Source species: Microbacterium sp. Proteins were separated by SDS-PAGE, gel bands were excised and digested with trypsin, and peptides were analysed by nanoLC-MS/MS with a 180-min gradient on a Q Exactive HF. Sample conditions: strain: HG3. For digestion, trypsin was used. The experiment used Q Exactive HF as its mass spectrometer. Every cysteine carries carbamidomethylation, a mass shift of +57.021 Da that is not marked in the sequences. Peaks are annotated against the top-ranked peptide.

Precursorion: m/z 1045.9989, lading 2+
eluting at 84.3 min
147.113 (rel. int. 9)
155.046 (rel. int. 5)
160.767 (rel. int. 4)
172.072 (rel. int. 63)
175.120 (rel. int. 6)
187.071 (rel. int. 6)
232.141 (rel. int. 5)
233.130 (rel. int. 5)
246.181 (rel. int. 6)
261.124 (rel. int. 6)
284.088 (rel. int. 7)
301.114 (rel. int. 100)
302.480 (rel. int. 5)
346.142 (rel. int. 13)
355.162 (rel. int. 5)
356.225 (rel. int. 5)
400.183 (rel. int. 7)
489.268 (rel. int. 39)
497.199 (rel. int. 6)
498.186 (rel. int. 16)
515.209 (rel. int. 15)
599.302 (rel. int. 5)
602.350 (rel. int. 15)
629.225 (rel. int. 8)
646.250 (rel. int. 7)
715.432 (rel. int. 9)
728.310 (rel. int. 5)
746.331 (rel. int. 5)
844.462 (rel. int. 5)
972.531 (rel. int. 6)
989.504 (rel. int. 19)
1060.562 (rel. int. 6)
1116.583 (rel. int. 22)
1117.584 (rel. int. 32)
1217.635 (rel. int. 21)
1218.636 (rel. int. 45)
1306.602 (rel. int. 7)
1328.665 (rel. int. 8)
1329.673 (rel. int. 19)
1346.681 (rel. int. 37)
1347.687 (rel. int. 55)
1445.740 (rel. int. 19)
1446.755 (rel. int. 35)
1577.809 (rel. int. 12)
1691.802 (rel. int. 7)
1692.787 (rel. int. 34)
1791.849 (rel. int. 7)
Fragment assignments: 147.113 -> y1, 155.046 -> b2-NH3, 172.072 -> b2, 187.071 -> int(GE), 246.181 -> y2, 284.088 -> b3-NH3, 301.114 -> b3, 346.142 -> int(VDM), 400.183 -> b4, 489.268 -> y4, 497.199 -> b5-H2O, 498.186 -> b5-NH3, 515.209 -> b5, 602.350 -> y5, 629.225 -> b6-NH3, 646.250 -> b6, 715.432 -> y6, 972.531 -> y8, 1116.583 -> y10, 1217.635 -> y11, 1328.665 -> y12-H2O, 1346.681 -> y12, 1347.687 -> y12 isotope, 1445.740 -> y13, 1691.802 -> y15
Peptide call: NGEVDMVETGSQELIDQVK - secure
Molecular formula: C86H143N23O35S
Theoretical neutral mass: 2089.9838 Da
Backbone bonds with an ion: 14 of 18
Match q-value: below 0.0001
Neutral mass: 2089.983 Da
Order taken from the database: N1-G2, G10-S11, Q12-E13, D16-Q17